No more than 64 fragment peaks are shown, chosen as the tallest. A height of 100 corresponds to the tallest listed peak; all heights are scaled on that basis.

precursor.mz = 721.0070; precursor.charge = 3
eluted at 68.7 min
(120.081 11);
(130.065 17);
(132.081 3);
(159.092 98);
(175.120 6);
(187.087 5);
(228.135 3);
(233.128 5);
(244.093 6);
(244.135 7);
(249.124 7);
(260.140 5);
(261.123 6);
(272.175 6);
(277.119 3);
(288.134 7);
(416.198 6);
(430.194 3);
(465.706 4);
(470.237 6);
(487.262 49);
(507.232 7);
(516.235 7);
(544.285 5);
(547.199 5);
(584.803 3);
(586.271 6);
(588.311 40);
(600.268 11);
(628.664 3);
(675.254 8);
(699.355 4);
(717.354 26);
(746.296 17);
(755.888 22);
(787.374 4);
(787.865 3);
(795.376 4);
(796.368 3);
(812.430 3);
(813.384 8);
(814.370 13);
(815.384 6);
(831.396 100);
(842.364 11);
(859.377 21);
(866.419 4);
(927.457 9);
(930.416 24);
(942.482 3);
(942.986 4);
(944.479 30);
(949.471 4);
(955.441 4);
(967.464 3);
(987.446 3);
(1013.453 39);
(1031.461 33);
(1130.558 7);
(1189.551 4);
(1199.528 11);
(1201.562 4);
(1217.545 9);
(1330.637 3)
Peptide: DM[+15.9949]FHQALATWINETPTNR - 99%
Precursor error: -3.1 ppm; Explained intensity: 82%; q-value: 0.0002; Measured neutral mass: 2159.999 Da; Order not shown by the fragments: D1-H4, P15-N17
Annotation:
ion	m/z
y1	175.12
y4	487.26
y4^2+	244.14
y5	588.31
y6	717.35
y7	831.40
y7^2+	416.20
y8	944.48
y9	1130.56
b4	547.20
b5	675.25
b6	746.30
b7	859.38
b7^2+	430.19
b8	930.42
b8^2+	465.71
b9	1031.46
b9^2+	516.24
b10	1217.55
b11	1330.64
y4-17	470.24
y7-18	813.38
y7-17	814.37
y8-17	927.46
b7-64	795.38
b8-64	866.42
b9-64	967.46
b9-18	1013.45
b9-18^2+	507.23
b10-18	1199.53
b10-18^2+	600.27
a10	1189.55
int(IN)	228.14
int(NE)	244.09
int(TW-28)	260.14
int(TW)	288.13
imm(F)	120.08
imm(W)	159.09

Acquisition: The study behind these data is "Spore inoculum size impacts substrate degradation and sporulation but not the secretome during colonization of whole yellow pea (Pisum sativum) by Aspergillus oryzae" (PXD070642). Species listed for the study: Lathyrus oleraceus and Aspergillus oryzae RIB40. Proteolysis: trypsin. Tandem mass spectra were obtained on Orbitrap Exploris 480.